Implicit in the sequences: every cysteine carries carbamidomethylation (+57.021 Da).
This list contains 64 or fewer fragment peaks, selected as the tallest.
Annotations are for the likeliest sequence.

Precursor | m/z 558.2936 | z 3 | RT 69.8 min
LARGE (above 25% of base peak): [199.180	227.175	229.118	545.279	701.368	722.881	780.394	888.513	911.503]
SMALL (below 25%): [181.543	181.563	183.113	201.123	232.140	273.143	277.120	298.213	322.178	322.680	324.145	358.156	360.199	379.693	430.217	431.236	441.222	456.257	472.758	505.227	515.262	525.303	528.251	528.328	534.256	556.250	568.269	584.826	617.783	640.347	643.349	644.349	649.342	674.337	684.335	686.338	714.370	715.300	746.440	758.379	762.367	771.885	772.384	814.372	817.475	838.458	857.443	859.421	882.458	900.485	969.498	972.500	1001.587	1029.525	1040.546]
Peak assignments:
- 545.28: y5
- 722.88: y13^2
- 701.37: y7
- 780.39: y14^2
- 911.50: y9
- 229.12: b2
- 1029.53: b9
- 201.12: a2
- 431.24: y4
- 360.20: y3
- 584.83: y11^2
- 762.37: b6
- 534.26: internal-FEKE
- 644.35: y6
- 649.34: y12^2
- 430.22: b7^2
- 1040.55: y10
- 772.38: y14-NH3^2 M+1
- 273.14: y5^2
- 456.26: y9^2
- 771.89: y14-NH3^2
- 859.42: b7
- 714.37: y13-NH3^2
- 684.34: y7-NH3
- 232.14: y2
- 515.26: b9^2
- 528.25: y5-NH3
- 505.23: b4
- 972.50: b8
- 322.68: y6^2
- 277.12: internal-FE
- 640.35: y12-H2O^2
Leading candidate: IDFEKEPLGVNAQGR
Estimated confidence: confident
PTMs: none
Chemical formula: C73H117N21O24
Theoretical neutral mass: 1671.8580 Da
Error: +0.6 ppm
Share of listed intensity explained: 55%
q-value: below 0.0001
Protein: Cytoplasmic aconitate hydratase (Aco1, P28271)
Residues: 568-582
Observed mass: 1671.859 Da
Residues whose order the peaks leave open: G14-R15

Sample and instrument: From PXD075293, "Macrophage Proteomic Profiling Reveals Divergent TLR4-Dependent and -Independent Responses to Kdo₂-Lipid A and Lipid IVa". The sample was prepared from Mus musculus. Immortalized mouse bone-marrow-derived macrophages were stimulated with hexa-acylated Kdo2-lipid A or tetra-acylated lipid IVa extracellularly, by transfection, or by Pam3CSK4 priming followed by transfection (non-canonical inflammasome stimulation), and profiled by label-free proteomics. These runs are a pilot comparing acyloxyacyl hydrolase (AOAH) knockout and wild-type macrophages under double stimulation with Kdo2-lipid A. Sample details: strain: immortalized bone-marrow-derived macrophages (iBMDM); material: cells; genotype: wild type; treatment: Pam3CSK4 priming then transfected Kdo2-lipid A (double stimulation); time: 6 h priming then 24 h transfection. The protease here was trypsin. Fragmentation was carried out by HCD, with LTQ Orbitrap Elite as the instrument.